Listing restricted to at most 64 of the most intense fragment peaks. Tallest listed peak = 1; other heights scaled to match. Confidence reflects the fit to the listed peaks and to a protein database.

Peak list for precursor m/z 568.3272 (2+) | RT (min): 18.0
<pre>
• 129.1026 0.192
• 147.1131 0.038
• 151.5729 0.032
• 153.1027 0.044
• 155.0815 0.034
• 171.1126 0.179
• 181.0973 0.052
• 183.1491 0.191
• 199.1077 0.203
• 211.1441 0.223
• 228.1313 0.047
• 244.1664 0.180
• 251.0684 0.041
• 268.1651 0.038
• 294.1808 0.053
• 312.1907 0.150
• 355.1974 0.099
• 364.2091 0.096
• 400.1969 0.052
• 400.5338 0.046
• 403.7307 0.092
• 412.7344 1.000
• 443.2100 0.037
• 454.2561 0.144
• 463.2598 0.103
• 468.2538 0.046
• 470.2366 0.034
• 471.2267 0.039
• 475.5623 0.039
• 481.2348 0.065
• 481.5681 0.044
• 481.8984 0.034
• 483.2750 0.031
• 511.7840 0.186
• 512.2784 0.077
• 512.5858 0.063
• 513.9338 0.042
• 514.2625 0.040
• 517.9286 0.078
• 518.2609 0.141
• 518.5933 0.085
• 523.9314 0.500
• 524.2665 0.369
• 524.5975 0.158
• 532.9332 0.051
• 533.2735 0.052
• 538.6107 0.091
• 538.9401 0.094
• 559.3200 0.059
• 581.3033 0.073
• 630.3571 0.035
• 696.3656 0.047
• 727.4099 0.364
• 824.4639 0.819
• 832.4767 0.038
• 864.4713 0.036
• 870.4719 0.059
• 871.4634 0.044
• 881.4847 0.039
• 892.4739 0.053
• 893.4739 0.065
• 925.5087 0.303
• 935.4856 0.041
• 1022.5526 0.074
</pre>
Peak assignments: 412.7344: y7^2+; 824.4639: y7; 727.4099: y6; 925.5087: y8; 211.1441: b2; 199.1077: internal PT; 129.1026: y1-H2O; 183.1491: a2; 511.7840: y9^2+; 244.1664: y2; 171.1126: internal PT-CO; 312.1907: b3; 454.2561: y8-H2O^2+; 463.2598: y8^2+; 355.1974: y3-H2O; 364.2091: y6^2+; 403.7307: y7-H2O^2+; 512.2784: y4-NH3; 1022.5526: y9; 581.3033: internal PPTRE; 559.3200: p-H2O^2+; 294.1808: b3-H2O; 181.0973: internal PT-H2O; 147.1131: y1; 630.3571: y5
Leading candidate: LPTPPTREPK
Certainty: 99%
Runners-up: nothing close
Modifications: none | Chemical formula: C51H86N14O15 | Theoretical neutral mass: 1134.6397 Da | Intensity explained: 63% | Bonds covered: 7 of 9 | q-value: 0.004 | Taxon: Homo sapiens | Precursor neutral mass: 1134.640 Da

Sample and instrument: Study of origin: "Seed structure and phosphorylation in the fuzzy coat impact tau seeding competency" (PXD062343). Organism(s): Homo sapiens. Conditions of this sample: treatment: CK1 delta kinase. Protein cleavage by trypsin. Fragmentation: HCD; instrument: Orbitrap Exploris 480.